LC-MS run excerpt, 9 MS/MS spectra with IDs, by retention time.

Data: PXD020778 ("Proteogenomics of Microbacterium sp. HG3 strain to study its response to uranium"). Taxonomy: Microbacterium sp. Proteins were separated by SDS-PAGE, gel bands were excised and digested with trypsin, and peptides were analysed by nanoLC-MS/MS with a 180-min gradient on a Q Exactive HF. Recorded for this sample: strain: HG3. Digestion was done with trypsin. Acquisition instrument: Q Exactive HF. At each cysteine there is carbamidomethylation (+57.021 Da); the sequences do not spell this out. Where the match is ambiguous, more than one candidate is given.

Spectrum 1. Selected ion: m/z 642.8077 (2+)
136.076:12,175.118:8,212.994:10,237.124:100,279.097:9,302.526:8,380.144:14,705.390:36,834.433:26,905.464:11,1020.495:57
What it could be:
#1 TYDAEGTATSLR (90%)
Matched peaks:
- 136.08: imm Y
- 175.12: y1
- 237.12: a2
- 279.10: internal YD
- 380.14: b3
- 705.39: y7
- 834.43: y8
- 905.46: y9
- 1020.50: y10

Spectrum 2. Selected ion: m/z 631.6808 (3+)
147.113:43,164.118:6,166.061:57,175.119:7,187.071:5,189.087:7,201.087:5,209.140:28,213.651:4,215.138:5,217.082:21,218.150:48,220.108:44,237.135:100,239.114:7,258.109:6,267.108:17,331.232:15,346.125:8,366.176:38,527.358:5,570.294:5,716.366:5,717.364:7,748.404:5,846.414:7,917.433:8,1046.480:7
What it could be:
#1 VHEIM[Oxidation]AEEGVRVPVIAK (90%)
Matched peaks:
- 147.11: y1
- 187.07: internal EG
- 201.09: internal AE
- 209.14: a2
- 218.15: y2
- 237.14: b2
- 239.11: internal HE-CO
- 267.11: internal HE
- 331.23: y3
- 366.18: b3
- 527.36: y5

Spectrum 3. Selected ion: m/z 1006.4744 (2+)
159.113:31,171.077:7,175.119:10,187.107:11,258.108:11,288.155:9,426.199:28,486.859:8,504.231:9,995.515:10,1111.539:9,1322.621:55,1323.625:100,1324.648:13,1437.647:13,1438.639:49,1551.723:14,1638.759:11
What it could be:
#1 SVTSSIDPDDLVQESYTR (90%)
Matched peaks:
- 159.11: a2
- 175.12: y1
- 187.11: b2
- 288.16: b3
- 995.52: y8
- 1322.62: y11
- 1437.65: y12

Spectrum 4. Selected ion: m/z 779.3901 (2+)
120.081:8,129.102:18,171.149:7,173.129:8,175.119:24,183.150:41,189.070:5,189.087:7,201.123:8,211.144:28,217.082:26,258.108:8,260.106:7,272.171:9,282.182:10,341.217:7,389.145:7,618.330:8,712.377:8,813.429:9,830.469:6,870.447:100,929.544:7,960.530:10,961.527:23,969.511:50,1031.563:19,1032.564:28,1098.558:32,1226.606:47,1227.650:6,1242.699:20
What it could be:
#1 LSMGAEVGTYFQVR (99%)
Matched peaks:
- 120.08: imm F
- 173.13: a2
- 175.12: y1
- 189.07: internal MG
- 201.12: b2
- 258.11: internal GAE
- 260.11: internal MGA
- 712.38: y5
- 813.43: y6
- 870.45: y7
- 969.51: y8
- 1098.56: y9
- 1226.61: y11

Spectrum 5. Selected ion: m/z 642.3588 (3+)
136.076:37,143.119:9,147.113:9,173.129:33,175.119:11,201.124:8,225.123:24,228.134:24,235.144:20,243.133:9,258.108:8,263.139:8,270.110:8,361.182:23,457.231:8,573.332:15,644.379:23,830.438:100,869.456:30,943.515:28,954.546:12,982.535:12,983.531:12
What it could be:
#1 SGNRLNLNLLGEAVLGER (90%)
Matched peaks:
- 175.12: y1
- 228.13: internal LN
- 258.11: internal GEA
- 361.18: y3
- 573.33: y5
- 644.38: y6
- 830.44: y8
- 869.46: b8
- 943.52: y9
- 954.55: a9
- 982.54: b9
- 983.53: b9 isotope

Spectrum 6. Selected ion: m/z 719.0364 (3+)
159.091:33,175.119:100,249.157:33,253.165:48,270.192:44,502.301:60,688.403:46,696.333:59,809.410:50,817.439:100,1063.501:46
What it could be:
#1 LRPHDAWADLYESVVLDR (90%)
Matched peaks:
- 159.09: imm W
- 175.12: y1
- 253.17: b2-NH3
- 270.19: b2
- 502.30: y4
- 688.40: y6
- 817.44: y7

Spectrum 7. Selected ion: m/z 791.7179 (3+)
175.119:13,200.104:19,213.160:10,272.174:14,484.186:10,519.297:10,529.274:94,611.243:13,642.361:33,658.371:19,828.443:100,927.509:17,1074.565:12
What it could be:
#1 AQGWEVPDSQSNFVWLPAGER (90%)
Matched peaks:
- 175.12: y1
- 200.10: b2
- 529.27: y5
- 642.36: y6
- 828.44: y7
- 927.51: y8

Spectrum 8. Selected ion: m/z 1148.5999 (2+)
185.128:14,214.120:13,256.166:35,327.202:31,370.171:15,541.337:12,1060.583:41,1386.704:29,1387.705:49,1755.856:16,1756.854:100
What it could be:
#1 ALAALTPSGQPNDPFAELSQLR (90%)
Matched peaks:
- 185.13: b2
- 256.17: b3
- 327.20: b4
- 370.17: internal PSGQ
- 541.34: b6
- 1060.58: y9
- 1386.70: y12
- 1387.71: y12 isotope
- 1755.86: y16

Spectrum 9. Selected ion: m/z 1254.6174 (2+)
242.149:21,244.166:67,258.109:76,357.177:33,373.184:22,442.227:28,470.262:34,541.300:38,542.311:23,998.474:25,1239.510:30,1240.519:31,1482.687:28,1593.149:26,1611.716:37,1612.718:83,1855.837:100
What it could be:
#1 DAAVLALPFQPVCQPDCPGLDPK (90%)
Matched peaks:
- 242.15: internal AAV
- 244.17: y2
- 258.11: b3
- 357.18: b4
- 470.26: b5
- 541.30: b6
- 998.47: y9
- 1482.69: y13